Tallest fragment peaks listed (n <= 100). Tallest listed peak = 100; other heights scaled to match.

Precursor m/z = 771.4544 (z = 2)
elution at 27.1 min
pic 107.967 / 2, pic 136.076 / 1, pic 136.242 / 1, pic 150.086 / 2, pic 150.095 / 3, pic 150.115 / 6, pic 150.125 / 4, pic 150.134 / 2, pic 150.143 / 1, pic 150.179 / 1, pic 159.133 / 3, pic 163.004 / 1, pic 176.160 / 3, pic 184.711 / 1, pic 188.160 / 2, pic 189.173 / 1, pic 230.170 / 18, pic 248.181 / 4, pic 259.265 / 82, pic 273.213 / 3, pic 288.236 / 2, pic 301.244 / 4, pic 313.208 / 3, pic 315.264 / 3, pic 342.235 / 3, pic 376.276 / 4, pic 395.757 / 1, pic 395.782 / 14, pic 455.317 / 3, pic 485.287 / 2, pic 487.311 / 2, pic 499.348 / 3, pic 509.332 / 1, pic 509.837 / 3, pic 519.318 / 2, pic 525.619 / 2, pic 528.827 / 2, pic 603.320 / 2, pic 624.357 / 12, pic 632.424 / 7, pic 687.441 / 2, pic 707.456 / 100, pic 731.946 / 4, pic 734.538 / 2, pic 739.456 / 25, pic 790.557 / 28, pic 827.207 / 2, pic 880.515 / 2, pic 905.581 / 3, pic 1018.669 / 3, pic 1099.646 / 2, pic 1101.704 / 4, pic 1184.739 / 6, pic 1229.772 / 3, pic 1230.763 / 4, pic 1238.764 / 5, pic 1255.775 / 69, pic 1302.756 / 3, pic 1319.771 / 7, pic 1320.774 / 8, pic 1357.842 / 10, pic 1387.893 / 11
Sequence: (tmt)-M(ox)M(ox)IDGK(tmt)K(tmt)
Certainty: 0.90
Lower-ranked matches: none
Mods: a TMT 6/10/11-plex tag on the N-terminus, oxidation on M1, oxidation on M2, a TMT 6/10/11-plex tag on K6 and a TMT 6/10/11-plex tag on K7 | Bonds covered: 4 of 6 | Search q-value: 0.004 | Protein match: Small ribosomal subunit protein uS7 (rpsG, P21469) | Neutral mass: 1540.894 Da | Order not fixed by the main ion series: M1-M2, G5-K6
Peaks accounted for: tag ion = 230.170 | y1 = 376.276 | y5^2+ = 509.837 | parent-64^2+ = 739.456 | y3 = 790.557 | y4 = 905.581 | y5 = 1018.669 | y6-64 = 1101.704

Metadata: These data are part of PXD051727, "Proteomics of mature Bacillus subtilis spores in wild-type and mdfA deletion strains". organism=Bacillus subtilis PY79. Experimental condition: strain: PY79; material: mature spores; extract: high pH reversed-phase peptide fraction; fraction: 5. Digested with trypsin. Instrument for these spectra: Orbitrap Fusion.